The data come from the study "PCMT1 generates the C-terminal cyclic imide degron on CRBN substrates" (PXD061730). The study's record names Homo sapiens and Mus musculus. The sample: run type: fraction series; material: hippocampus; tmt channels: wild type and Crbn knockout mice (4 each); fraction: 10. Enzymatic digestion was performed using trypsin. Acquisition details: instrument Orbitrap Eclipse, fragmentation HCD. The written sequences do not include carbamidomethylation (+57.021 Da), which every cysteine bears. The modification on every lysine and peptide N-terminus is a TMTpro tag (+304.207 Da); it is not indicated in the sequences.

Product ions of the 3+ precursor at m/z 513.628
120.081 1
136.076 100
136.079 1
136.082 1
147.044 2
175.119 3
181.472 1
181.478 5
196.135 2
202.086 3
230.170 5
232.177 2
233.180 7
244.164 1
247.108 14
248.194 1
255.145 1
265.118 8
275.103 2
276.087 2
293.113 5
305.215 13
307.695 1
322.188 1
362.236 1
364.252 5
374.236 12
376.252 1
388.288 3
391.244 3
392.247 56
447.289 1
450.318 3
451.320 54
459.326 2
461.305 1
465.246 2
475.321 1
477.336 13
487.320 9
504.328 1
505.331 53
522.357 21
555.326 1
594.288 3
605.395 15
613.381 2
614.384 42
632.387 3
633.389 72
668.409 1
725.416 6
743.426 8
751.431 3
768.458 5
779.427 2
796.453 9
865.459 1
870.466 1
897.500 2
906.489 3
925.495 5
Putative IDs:
* SLQYEYK: 99%
Modifications: only the fixed ones
Molecular formula: C59[13C]14H113N11[15N]4O20
Calculated mass: 1537.8637 Da
Bonds covered: 6 of 6
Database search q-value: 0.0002
Precursor neutral mass: 1537.862 Da
Order taken from the database: none
Ion assignments: Imm-Y at 136.076; b3 at 633.389; b1 at 392.247; y1 at 451.320; b2 at 505.331; y2 at 614.384; a3 at 605.395; a2 at 477.336; cleaved tag at 305.215; b4 at 796.453; b2-H2O at 487.320; int YE-CO at 265.118; y3 at 743.426; y3-H2O at 725.416; a4 at 768.458; a1 at 364.252; int YE at 293.113; b5 at 925.495; y4 at 906.489; a5 at 897.500; b4-NH3 at 779.427; int YE-H2O at 275.103; y2 2+ at 307.695